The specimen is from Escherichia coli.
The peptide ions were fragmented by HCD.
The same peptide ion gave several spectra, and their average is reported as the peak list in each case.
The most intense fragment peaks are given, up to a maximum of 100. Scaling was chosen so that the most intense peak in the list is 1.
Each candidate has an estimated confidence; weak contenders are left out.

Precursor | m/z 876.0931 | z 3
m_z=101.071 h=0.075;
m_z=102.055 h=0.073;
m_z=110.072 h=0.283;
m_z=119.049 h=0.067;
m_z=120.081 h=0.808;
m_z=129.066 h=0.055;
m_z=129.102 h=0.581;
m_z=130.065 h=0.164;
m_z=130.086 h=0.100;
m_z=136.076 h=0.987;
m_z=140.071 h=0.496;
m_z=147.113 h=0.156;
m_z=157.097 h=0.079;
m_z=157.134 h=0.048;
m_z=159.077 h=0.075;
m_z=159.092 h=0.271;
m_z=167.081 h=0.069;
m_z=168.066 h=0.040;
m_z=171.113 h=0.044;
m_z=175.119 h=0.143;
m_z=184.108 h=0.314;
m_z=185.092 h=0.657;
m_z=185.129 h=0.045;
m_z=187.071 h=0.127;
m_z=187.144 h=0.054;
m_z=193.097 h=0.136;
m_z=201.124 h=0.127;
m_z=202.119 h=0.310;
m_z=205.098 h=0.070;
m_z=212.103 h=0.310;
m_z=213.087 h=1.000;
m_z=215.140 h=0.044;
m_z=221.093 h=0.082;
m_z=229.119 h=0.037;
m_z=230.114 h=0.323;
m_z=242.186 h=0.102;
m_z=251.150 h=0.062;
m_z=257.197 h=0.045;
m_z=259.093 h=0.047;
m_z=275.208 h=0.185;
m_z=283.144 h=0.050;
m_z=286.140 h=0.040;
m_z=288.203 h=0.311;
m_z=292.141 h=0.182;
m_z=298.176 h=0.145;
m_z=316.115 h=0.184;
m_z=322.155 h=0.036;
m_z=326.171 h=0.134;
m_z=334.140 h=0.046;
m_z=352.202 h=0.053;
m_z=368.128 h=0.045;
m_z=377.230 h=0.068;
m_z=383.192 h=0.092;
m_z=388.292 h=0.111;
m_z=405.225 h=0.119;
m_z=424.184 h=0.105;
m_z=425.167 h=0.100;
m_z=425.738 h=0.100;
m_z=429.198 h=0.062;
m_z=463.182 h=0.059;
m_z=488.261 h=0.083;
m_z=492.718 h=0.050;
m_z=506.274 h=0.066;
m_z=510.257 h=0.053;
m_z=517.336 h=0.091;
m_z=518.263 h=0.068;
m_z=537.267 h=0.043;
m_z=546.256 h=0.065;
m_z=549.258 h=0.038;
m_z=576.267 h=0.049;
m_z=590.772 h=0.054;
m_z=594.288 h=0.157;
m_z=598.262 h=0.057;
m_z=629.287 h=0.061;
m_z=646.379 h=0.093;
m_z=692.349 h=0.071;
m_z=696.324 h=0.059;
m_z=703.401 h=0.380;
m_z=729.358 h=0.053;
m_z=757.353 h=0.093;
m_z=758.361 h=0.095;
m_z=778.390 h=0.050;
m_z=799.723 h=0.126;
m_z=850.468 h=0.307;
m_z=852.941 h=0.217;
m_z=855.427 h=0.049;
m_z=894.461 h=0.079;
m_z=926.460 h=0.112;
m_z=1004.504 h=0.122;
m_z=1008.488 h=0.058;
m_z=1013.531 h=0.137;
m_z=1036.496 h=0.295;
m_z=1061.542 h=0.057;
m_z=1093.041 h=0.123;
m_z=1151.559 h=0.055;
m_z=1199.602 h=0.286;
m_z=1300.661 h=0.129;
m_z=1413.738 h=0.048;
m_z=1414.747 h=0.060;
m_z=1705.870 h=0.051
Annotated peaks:
- y(1)+ +K, 147.11
- y(2)+ +K, 275.21
- y(3)+ +L, 388.29
- y(4)+ +E, 517.34
- y(5)+ +E, 646.38
- y(6)+ +G, 703.40
- y(6)++, 352.20
- y(7)+ +F, 850.47
- y(7)++, 425.74
- y(8)+ +Y, 1013.53
- y(9)+ +W, 1199.60
- y(10)+ +T, 1300.66
- y(11)+ +L, 1413.74
- y(14)++ +PGH, 852.94
- y(15)++ +M[Oxidation], 926.46
- y(17)++ +GY, 1036.50
- y(18)++ +I, 1093.04
- y(20)+++ +PD, 799.72
- b(2)+ +QT, 230.11
- y(1)-H2O+, 129.10
- y(1)-NH3+, 130.09
- y(2)-H2O+, 257.20
- y(15)-CH4SO++, 894.46
- y(17)-CH4SO++, 1004.50
- b(2)-H2O+, 212.10
- b(2)-NH3+, 213.09
- b(4)-H2O+, 424.18
- b(4)-NH3+, 425.17
- b(5)-H2O+, 537.27
- b(6)-H2O+, 594.29
- b(7)-H2O+, 757.35
- b(11)-H2O++, 598.26
- a(1)+, 101.07
- a(2)+, 202.12
- GE-CO internal, 159.08
- IG internal, 171.11
- GE internal, 187.07
- LT-CO internal, 187.14
- GY-CO internal, 193.10
- DI-CO internal, 201.12
- FG internal, 205.10
- LT internal, 215.14
- GY internal, 221.09
- DI internal, 229.12
- LK internal, 242.19
- HL internal, 251.15
- EE internal, 259.09
- DIG internal, 286.14
- PGH internal, 292.14
- GEE internal, 316.12
- PDI internal, 326.17
- FGE internal, 334.14
- GYM[Oxidation] internal, 368.13
- PDIG internal, 383.19
- PGHL internal, 405.23
- GEEL internal, 429.20
- FGEE internal, 463.18
- PGHLT internal, 506.27
- PDIGY internal, 546.26
- PGHLTW internal, 692.35
- imm. E, 102.06
- imm. H, 110.07
- imm. F, 120.08
- imm. Y, 136.08
- imm. W, 159.09
- y(11)+ 13C, 1414.75
Candidate: QTPDIGYM[Oxidation]PGHLTWYFGEELKK 99%
PTMs: oxidation on M8
Elemental formula: C122H176N28O35S
Calculated mass: 2625.2574 Da
Order taken from the database: Q1-T2, P3-D4, G6-Y7, P9-H11